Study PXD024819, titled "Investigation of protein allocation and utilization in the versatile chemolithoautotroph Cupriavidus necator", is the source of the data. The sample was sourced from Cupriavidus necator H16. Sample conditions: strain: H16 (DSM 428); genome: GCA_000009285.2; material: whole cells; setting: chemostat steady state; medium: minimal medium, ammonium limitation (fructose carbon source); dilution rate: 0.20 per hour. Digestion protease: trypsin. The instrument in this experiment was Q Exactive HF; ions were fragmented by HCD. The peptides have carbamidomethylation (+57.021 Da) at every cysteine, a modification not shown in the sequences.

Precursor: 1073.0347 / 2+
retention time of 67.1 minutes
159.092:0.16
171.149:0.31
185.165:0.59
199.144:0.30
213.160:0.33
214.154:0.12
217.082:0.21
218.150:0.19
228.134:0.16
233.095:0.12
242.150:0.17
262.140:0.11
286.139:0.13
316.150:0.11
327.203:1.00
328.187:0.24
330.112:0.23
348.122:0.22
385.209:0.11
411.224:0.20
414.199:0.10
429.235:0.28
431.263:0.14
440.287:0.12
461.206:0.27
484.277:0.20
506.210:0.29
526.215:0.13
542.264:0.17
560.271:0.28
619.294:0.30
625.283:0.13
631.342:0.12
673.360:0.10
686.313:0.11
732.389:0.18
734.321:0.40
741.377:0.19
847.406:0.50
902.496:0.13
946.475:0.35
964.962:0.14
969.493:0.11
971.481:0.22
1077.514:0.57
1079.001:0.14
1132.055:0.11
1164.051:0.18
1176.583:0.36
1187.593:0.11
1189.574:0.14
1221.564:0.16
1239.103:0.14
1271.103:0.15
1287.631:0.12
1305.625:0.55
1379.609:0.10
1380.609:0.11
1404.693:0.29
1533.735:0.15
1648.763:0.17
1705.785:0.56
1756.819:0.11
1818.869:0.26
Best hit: VVQLGDEVEVMVLDIDEDK
Estimated confidence: confident, 99%
Modifications: none | Calculated monoisotopic mass: 2144.0559 Da | Explained intensity: 61% | Protein's organism: Cupriavidus necator | Order not shown by the fragments: D16-E17, D18-K19
Annotation:
262.140  y2
506.210  y4
619.294  y5
734.321  y6
847.406  y7
946.475  y8
1077.514  y9
1176.583  y10
1305.625  y11
1404.693  y12
1533.735  y13
1648.763  y14
1705.785  y15
1818.869  y16
199.144  b2
327.203  b3
440.287  b4
741.377  b7
969.493  b9
964.962  y17-H2O 2+
171.149  a2
185.165  internal VL-CO
213.160  internal VL
214.154  internal QL-CO
228.134  internal VQ
242.150  internal QL
286.139  internal LGD
328.187  internal VEV
414.199  internal QLGD